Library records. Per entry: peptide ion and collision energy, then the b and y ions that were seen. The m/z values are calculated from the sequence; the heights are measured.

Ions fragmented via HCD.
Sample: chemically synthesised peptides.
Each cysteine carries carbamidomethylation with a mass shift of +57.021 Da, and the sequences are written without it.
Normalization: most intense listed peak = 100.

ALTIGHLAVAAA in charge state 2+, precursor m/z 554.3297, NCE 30
	[161.092,95] "y(2)+"
	[185.128,32] "b(2)+"
	[232.129,21] "y(3)+"
	[286.176,13] "b(3)+"
	[331.198,3] "y(4)+"
	[389.235,19] "b(8)++"
	[438.769,16] "b(9)++"
	[456.282,2] "b(5)+"
	[474.287,12] "b(10)++"
	[509.806,2] "b(11)++"
	[593.341,24] "b(6)+"
	[706.425,30] "b(7)+"
	[709.399,7] "y(8)+"
	[777.462,70] "b(8)+"
	[822.483,4] "y(9)+"
	[876.530,95] "b(9)+"
	[923.531,15] "y(10)+"
	[947.567,100] "b(10)+"
	[1018.604,11] "b(11)+"

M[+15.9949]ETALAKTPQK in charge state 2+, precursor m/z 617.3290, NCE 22
	[147.113,21] "y(1)+"
	[277.085,63] "b(2)+"
	[372.224,68] "y(3)+"
	[378.133,42] "b(3)+"
	[449.170,32] "b(4)+"
	[473.272,74] "y(4)+"
	[479.290,42] "y(9)++"
	[544.276,11] "b(10)++"
	[562.254,47] "b(5)+"
	[601.367,47] "y(5)+"
	[633.291,42] "b(6)+"
	[672.404,100] "y(6)+"
	[761.386,26] "b(7)+"
	[785.488,58] "y(7)+"
	[856.525,47] "y(8)+"
	[862.434,42] "b(8)+"
	[957.573,63] "y(9)+"
	[1087.545,26] "b(10)+"

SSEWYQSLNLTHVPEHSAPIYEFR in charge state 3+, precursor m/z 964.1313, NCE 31
	[175.071,9] "b(2)+"
	[175.119,8] "y(1)+"
	[304.114,28] "b(3)+"
	[322.187,19] "y(2)+"
	[448.237,2] "y(7)++"
	[490.193,21] "b(4)+"
	[560.283,8] "y(9)++"
	[614.293,4] "y(4)+"
	[653.257,9] "b(5)+"
	[673.330,20] "y(11)++"
	[722.865,6] "y(12)++"
	[791.394,6] "y(13)++"
	[824.430,29] "y(6)+"
	[841.918,7] "y(14)++"
	[868.347,1] "b(7)+"
	[895.467,14] "y(7)+"
	[898.460,6] "y(15)++"
	[955.481,11] "y(16)++"
	[982.499,20] "y(8)+"
	[1012.023,9] "y(17)++"
	[1055.539,25] "y(18)++"
	[1119.558,25] "y(9)+"
	[1201.100,21] "y(20)++"
	[1248.601,3] "y(10)+"
	[1294.140,6] "y(21)++"
	[1345.654,100] "y(11)+"
	[1444.722,12] "y(12)+"
	[1545.733,2] "b(13)+"
	[1581.781,7] "y(13)+"
	[1682.828,4] "y(14)+"

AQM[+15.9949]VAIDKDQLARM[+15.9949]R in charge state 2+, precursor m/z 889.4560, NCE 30
	[175.119,18] "y(1)+"
	[200.103,11] "b(2)+"
	[322.154,4] "y(2)+"
	[347.138,18] "b(3)+"
	[446.207,14] "b(4)+"
	[517.282,100] "y(8)++"
	[549.293,3] "y(4)+"
	[574.796,6] "y(9)++"
	[630.328,13] "b(6)+"
	[631.338,4] "y(10)++"
	[666.856,6] "y(11)++"
	[716.390,12] "y(12)++"
	[745.355,16] "b(7)+"
	[790.435,61] "y(6)+"
	[905.462,5] "y(7)+"
	[988.477,42] "b(9)+"
	[1033.557,34] "y(8)+"
	[1148.584,4] "y(9)+"
	[1332.705,4] "y(11)+"

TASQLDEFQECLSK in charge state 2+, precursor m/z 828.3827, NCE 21
	[147.113,12] "y(1)+"
	[173.092,21] "b(2)+"
	[234.145,28] "y(2)+"
	[260.124,8] "b(3)+"
	[347.229,13] "y(3)+"
	[388.183,24] "b(4)+"
	[501.267,36] "b(5)+"
	[507.260,23] "y(4)+"
	[616.294,15] "b(6)+"
	[634.795,4] "y(10)++"
	[636.302,24] "y(5)+"
	[698.824,16] "y(11)++"
	[742.340,99] "y(12)++"
	[745.336,13] "b(7)+"
	[764.361,34] "y(6)+"
	[777.859,5] "y(13)++"
	[892.405,13] "b(8)+"
	[911.429,44] "y(7)+"
	[1020.463,9] "b(9)+"
	[1040.472,30] "y(8)+"
	[1149.506,8] "b(10)+"
	[1155.499,100] "y(9)+"
	[1268.583,61] "y(10)+"
	[1309.536,4] "b(11)+"
	[1396.641,7] "y(11)+"
	[1422.621,6] "b(12)+"
	[1483.673,12] "y(12)+"
	[1509.653,4] "b(13)+"

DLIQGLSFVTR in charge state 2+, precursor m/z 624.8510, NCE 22
	[175.119,4] "y(1)+"
	[229.118,75] "b(2)+"
	[276.167,13] "y(2)+"
	[342.202,60] "b(3)+"
	[375.235,9] "y(3)+"
	[454.253,29] "y(8)++"
	[470.261,19] "b(4)+"
	[510.795,71] "y(9)++"
	[522.303,17] "y(4)+"
	[527.282,12] "b(5)+"
	[609.336,47] "y(5)+"
	[640.366,14] "b(6)+"
	[722.420,15] "y(6)+"
	[727.398,5] "b(7)+"
	[779.441,100] "y(7)+"
	[874.467,2] "b(8)+"
	[907.500,93] "y(8)+"
	[973.535,3] "b(9)+"
	[1020.584,12] "y(9)+"

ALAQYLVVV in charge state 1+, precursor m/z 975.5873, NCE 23
	[384.224,6] "b(4)+"
	[547.287,19] "b(5)+"
	[592.370,3] "y(5)+"
	[660.372,43] "b(6)+"
	[720.429,2] "y(6)+"
	[759.440,100] "b(7)+"
	[791.466,1] "y(7)+"
	[858.508,60] "b(8)+"

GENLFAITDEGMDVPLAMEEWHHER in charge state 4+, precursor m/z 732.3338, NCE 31
	[175.119,6] "y(1)+"
	[187.071,10] "b(2)+"
	[301.114,17] "b(3)+"
	[304.162,6] "y(2)+"
	[414.198,9] "b(4)+"
	[441.220,12] "y(3)+"
	[478.891,9] "y(11)+++"
	[561.267,5] "b(5)+"
	[577.246,2] "y(8)++"
	[578.279,12] "y(4)+"
	[612.764,15] "y(9)++"
	[632.304,9] "b(6)+"
	[669.306,12] "y(10)++"
	[717.833,100] "y(11)++"
	[745.388,3] "b(7)+"
	[764.359,8] "y(5)+"
	[767.367,12] "y(12)++"
	[824.880,15] "y(13)++"
	[846.436,2] "b(8)+"
	[890.401,5] "y(14)++"
	[893.401,7] "y(6)+"
	[918.911,10] "y(15)++"
	[1022.444,10] "y(7)+"
	[1040.946,6] "y(17)++"
	[1091.470,7] "y(18)++"
	[1153.484,11] "y(8)+"
	[1224.521,10] "y(9)+"
	[1337.606,2] "y(10)+"
	[1434.658,16] "y(11)+"

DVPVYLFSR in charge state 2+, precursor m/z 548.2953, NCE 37
	[175.119,7] "y(1)+"
	[215.103,5] "b(2)+"
	[262.151,3] "y(2)+"
	[312.155,2] "b(3)+"
	[409.219,14] "y(3)+"
	[441.248,5] "y(7)++"
	[522.303,20] "y(4)+"
	[685.367,100] "y(5)+"
	[784.435,31] "y(6)+"
	[881.488,34] "y(7)+"

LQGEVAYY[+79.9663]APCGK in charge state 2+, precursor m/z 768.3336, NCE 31
	[147.113,5] "y(1)+"
	[204.134,8] "y(2)+"
	[242.150,47] "b(2)+"
	[299.171,15] "b(3)+"
	[364.165,8] "y(3)+"
	[428.214,15] "b(4)+"
	[461.218,100] "y(4)+"
	[469.678,3] "y(7)++"
	[505.196,1] "y(8)++"
	[527.282,2] "b(5)+"
	[532.255,36] "y(5)+"
	[775.284,29] "y(6)+"
	[938.348,40] "y(7)+"
	[1009.385,62] "y(8)+"
	[1108.453,26] "y(9)+"
	[1237.496,3] "y(10)+"
	[1294.517,33] "y(11)+"

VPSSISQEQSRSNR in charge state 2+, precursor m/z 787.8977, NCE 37
	[175.119,26] "y(1)+"
	[197.128,16] "b(2)+"
	[284.160,7] "b(3)+"
	[289.162,7] "y(2)+"
	[371.193,15] "b(4)+"
	[376.194,13] "y(3)+"
	[484.277,5] "b(5)+"
	[502.747,2] "y(8)++"
	[546.263,6] "y(9)++"
	[602.805,8] "y(10)++"
	[619.327,2] "y(5)+"
	[646.321,11] "y(11)++"
	[689.837,9] "y(12)++"
	[738.363,100] "y(13)++"
	[747.386,9] "y(6)+"
	[876.428,2] "y(7)+"
	[1004.487,3] "y(8)+"
	[1091.519,10] "y(9)+"
	[1204.603,3] "y(10)+"
	[1378.667,2] "y(12)+"
	[1400.676,5] "b(13)+"

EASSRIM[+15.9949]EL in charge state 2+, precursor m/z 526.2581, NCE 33
	[132.102,50] "y(1)+"
	[201.087,25] "b(2)+"
	[261.145,2] "y(2)+"
	[408.180,12] "y(3)+"
	[521.264,2] "y(4)+"
	[531.252,15] "b(5)+"
	[644.336,9] "b(6)+"
	[677.365,11] "y(5)+"
	[764.397,27] "y(6)+"
	[791.372,22] "b(7)+"
	[851.429,100] "y(7)+"
	[920.414,14] "b(8)+"
	[922.466,16] "y(8)+"

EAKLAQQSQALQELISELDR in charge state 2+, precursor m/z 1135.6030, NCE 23
	[175.119,100] "y(1)+"
	[403.230,11] "y(3)+"
	[442.266,11] "b(4)+"
	[513.303,33] "b(5)+"
	[532.273,11] "y(4)+"
	[619.305,100] "y(5)+"
	[641.362,22] "b(6)+"
	[732.389,33] "y(6)+"
	[769.420,22] "b(7)+"
	[845.473,33] "y(7)+"
	[856.452,11] "b(8)+"
	[971.516,11] "y(17)++"
	[974.515,11] "y(8)+"
	[1035.563,56] "y(18)++"
	[1055.548,11] "b(10)+"
	[1071.082,56] "y(19)++"
	[1102.574,33] "y(9)+"
	[1168.632,44] "b(11)+"
	[1286.695,33] "y(11)+"
	[1296.691,11] "b(12)+"
	[1425.733,11] "b(13)+"
	[1501.786,22] "y(13)+"

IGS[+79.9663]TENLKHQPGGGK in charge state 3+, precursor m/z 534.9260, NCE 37
	[147.113,7] "y(1)+"
	[171.113,8] "b(2)+"
	[204.134,8] "y(2)+"
	[208.119,1] "y(5)++"
	[261.156,11] "y(3)+"
	[318.177,12] "y(4)+"
	[338.111,2] "b(3)+"
	[340.677,7] "y(7)++"
	[404.725,2] "y(8)++"
	[415.230,100] "y(5)+"
	[461.267,2] "y(9)++"
	[518.288,12] "y(10)++"
	[543.289,10] "y(6)+"
	[582.810,6] "y(11)++"
	[633.333,7] "y(12)++"
	[680.347,32] "y(7)+"
	[808.442,16] "y(8)+"
	[921.526,6] "y(9)+"
	[1035.569,6] "y(10)+"
	[1164.612,2] "y(11)+"